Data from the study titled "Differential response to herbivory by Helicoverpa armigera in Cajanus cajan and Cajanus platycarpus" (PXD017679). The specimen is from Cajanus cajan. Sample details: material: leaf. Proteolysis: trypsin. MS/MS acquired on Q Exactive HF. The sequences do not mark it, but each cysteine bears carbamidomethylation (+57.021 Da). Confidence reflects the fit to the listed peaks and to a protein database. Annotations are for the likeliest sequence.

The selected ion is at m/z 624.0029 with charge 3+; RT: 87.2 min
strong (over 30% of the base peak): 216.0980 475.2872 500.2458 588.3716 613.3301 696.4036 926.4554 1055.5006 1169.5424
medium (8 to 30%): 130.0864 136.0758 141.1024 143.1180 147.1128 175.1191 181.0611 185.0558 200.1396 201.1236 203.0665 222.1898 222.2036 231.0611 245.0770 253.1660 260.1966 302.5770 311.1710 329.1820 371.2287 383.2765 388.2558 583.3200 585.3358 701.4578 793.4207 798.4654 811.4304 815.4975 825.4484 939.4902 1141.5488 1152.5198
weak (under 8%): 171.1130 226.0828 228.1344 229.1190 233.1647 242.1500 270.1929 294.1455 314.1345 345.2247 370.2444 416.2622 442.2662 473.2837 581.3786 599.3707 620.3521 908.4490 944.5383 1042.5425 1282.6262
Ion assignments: 130.09 y1-NH3; 147.11 y1; 200.14 internal-NL-CO; 201.12 internal-LS; 203.07 a2; 216.10 internal-SQ; 228.13 internal-NL; 229.12 internal-DL; 231.06 b2; 242.15 internal-QI; 245.08 internal-DE; 260.20 y2; 270.19 internal-LR; 311.17 internal-LSQ-H2O; 314.13 internal-PTD; 329.18 internal-LSQ; 370.24 y3-H2O; 371.23 y3-NH3; 383.28 internal-LRL; 388.26 y3; 442.27 internal-LLSQ; 475.29 y4; 500.25 b4; 585.34 a5; 588.37 y5; 613.33 b5; 701.46 y6; 793.42 b7-H2O; 798.47 y7-NH3; 811.43 b7; 815.50 y7; 908.45 b8-H2O; 926.46 b8; 944.54 y8; 1042.54 y9-NH3; 1055.50 b9; 1141.55 a10; 1152.52 b10-NH3; 1169.54 b10; 1282.63 b11
Plausible peptides:
1. DDLRLPTDENLLSQIK	near certain
Theoretical neutral mass: 1868.9844 Da; Error: +1.3 ppm; Bond coverage: 12 of 15; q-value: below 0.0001; Protein: Eukaryotic translation initiation factor 5A (KK1_018520, A0A151TA75); Species: Cajanus cajan; Measured neutral mass: 1868.987 Da